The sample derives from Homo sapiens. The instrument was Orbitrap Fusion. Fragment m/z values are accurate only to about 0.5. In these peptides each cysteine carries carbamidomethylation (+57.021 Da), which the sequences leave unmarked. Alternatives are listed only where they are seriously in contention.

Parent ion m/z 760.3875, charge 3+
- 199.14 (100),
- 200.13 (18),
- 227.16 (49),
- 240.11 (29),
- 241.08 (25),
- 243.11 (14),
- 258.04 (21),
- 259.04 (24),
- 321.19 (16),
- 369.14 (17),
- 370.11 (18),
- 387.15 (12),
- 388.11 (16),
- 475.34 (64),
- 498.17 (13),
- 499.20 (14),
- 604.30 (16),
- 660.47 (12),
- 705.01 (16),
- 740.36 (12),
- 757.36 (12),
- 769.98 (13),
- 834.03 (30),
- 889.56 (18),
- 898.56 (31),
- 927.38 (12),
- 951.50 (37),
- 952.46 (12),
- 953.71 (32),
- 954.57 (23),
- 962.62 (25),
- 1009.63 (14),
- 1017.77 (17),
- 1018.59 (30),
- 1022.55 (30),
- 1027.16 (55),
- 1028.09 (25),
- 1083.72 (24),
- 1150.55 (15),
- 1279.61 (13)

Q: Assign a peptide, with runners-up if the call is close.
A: ILEQEEEEEQAGK[Label:13C(6)15N(2)]PGEPSK[Label:13C(6)15N(2)]K[Label:13C(6)15N(2)], probability 0.99

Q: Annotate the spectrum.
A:
- y4+, 475.34
- y5+ +E, 604.30
- y9+, 951.50
- y10+ +A, 1022.55
- y11+ +Q, 1150.55
- y12+ +E, 1279.61
- y13++ +E, 705.01
- y15++ +EE, 834.03
- y16++ +E, 898.56
- y17++ +Q, 962.62
- y18++ +E, 1027.16
- y19++ +L, 1083.72
- b2+ +IL, 227.16
- y7-H2O+, 740.36
- y16-H2O++, 889.56
- y17-H2O++, 953.71
- a2+, 199.14
- y9+ isotope, 952.46

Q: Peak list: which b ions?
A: b2.

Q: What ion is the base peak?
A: Assignment for m/z 199.14: a2+, i.e. the first 2 residues (IL), charge 1+, minus CO.